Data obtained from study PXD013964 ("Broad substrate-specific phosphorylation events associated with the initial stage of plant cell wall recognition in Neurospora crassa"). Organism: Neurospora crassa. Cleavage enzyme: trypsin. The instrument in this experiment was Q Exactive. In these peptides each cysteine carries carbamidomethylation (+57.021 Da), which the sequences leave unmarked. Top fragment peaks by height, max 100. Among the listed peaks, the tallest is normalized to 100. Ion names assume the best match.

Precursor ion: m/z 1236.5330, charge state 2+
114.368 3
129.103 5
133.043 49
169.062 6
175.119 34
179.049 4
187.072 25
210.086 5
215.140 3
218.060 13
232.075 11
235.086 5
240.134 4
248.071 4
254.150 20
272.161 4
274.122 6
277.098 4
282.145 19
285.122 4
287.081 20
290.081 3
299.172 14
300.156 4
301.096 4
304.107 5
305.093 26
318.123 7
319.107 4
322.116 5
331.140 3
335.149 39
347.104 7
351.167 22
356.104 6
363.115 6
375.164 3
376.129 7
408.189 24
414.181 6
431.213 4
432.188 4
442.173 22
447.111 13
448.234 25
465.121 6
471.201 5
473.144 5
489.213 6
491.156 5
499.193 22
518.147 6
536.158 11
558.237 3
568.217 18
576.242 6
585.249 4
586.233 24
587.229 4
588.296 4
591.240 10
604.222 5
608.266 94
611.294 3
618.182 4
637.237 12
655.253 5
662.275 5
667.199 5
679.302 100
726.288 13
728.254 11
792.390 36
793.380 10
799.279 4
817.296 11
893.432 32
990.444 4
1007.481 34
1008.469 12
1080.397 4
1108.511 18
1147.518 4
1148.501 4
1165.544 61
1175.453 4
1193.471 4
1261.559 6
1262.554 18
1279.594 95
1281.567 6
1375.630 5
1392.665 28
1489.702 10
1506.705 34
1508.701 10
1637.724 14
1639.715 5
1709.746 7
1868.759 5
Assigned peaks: 133.04: imm(C(cam)); 169.06: b2-H2O; 175.12: y1; 187.07: b2; 215.14: int. TL; 218.06: int. CG; 232.08: int. CA; 248.07: int. SC; 272.16: a3; 274.12: int. IC; 282.15: b3-H2O; 287.08: int. CGS-H2O; 300.16: b3; 301.10: int. SCA-H2O; 305.09: int. CGS; 318.12: y2-NH3; 319.11: int. SCA; 335.15: y2; 363.12: int. CAM; 376.13: int. GSCA; 431.21: y3-NH3; 442.17: b4-H2O; 448.23: y3; 465.12: int. CGSC; 499.19: b5-H2O; 586.23: b6-H2O; 591.24: y4-NH3; 608.27: y4; 662.28: y5-NH3; 679.30: y5; 792.39: y6; 817.30: b8-H2O; 893.43: y7; 990.44: y8-NH3; 1007.48: y8; 1080.40: b10; 1108.51: y9; 1147.52: y10-H2O; 1148.50: y10-NH3; 1165.54: y10; 1175.45: b11-H2O; 1193.47: b11; 1261.56: y11-H2O; 1262.55: y11-NH3; 1279.59: y11; 1375.63: y12-NH3; 1392.67: y12; 1489.70: y13-NH3; 1506.71: y13; 1637.72: y14
Interpretation: EGICGSCAMNINGTNTLACLCR (99%)
Formula: C95H162N32O35S5
Theoretical neutral mass: 2471.0484 Da
Precursor error: +1.2 ppm
Share of listed intensity explained: 74%
Source protein: Succinate dehydrogenase [ubiquinone] iron-sulfur subunit, mitochondrial (tca-10, V5IQY5)
Protein positions: 106-127
Observed mass: 2471.051 Da
Order not fixed by the main ion series: E1-G2, C4-A8